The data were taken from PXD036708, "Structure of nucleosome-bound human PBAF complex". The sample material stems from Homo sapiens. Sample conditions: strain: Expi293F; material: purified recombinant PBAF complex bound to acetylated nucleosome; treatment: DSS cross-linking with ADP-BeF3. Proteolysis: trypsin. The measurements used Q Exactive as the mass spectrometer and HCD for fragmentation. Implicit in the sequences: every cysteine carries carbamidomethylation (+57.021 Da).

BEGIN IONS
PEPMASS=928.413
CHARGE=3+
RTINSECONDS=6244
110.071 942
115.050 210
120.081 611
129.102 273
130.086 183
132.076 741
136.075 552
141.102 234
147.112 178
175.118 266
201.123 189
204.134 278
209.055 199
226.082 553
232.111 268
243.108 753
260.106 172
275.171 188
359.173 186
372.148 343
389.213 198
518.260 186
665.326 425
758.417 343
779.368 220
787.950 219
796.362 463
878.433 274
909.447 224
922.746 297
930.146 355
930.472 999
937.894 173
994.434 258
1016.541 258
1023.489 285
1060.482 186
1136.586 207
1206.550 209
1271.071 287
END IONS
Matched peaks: nothing assigned
Matches: none found
Neutral mass: 2782.217 Da